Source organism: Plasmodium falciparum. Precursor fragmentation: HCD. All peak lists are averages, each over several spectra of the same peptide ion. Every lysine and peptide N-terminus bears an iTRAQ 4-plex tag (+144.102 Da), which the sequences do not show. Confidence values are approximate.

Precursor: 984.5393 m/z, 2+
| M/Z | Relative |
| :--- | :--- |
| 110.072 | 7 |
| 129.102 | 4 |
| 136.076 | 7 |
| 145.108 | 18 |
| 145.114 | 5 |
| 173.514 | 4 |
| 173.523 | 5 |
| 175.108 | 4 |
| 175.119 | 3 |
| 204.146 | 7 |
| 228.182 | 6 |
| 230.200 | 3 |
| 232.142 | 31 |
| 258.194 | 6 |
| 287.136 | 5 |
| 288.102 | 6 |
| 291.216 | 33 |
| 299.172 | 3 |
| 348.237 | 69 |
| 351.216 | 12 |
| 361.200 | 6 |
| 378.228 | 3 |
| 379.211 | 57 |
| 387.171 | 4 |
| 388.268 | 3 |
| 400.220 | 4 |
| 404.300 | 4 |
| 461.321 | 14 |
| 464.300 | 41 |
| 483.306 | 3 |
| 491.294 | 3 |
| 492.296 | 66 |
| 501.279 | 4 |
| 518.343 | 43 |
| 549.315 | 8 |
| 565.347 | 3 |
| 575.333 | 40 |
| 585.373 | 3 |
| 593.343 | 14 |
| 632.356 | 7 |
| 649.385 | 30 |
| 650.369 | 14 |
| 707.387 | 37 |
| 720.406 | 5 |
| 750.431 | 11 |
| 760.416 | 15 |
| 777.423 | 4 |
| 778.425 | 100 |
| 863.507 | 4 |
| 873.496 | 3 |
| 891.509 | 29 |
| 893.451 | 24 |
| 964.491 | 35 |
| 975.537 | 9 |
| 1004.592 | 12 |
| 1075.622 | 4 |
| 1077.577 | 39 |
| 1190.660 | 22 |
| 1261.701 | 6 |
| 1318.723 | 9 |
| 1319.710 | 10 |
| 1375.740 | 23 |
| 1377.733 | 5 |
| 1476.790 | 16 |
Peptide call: SFLTGGAILADEMGLGK, 99%
Bond coverage: 16 of 16
Annotation:
| m/z | ion |
|---|---|
| 145.11 | tag ion |
| 204.15 | a1 |
| 232.14 | b1 |
| 287.14 | int. TGGA |
| 291.22 | y1 |
| 299.17 | int. GGAI |
| 348.24 | y2 |
| 351.22 | a2 |
| 361.20 | b2-H2O |
| 379.21 | b2 |
| 461.32 | y3 |
| 464.30 | a3 |
| 492.30 | b3 |
| 518.34 | y4 |
| 565.35 | a4 |
| 575.33 | b4-H2O |
| 593.34 | b4 |
| 632.36 | b5-H2O |
| 649.39 | y5 |
| 650.37 | b5 |
| 707.39 | b6 |
| 750.43 | a7 |
| 760.42 | b7-H2O |
| 778.43 | b7 |
| 863.51 | a8 |
| 873.50 | b8-H2O |
| 891.51 | b8 |
| 893.45 | y7 |
| 964.49 | y8 |
| 975.54 | precursor-H2O^2 |
| 1004.59 | b9 |
| 1075.62 | b10 |
| 1077.58 | y9 |
| 1190.66 | b11 |
| 1261.70 | y11 |
| 1318.72 | y12 |
| 1319.71 | b12 |
| 1375.74 | y13 |
| 1476.79 | y14 |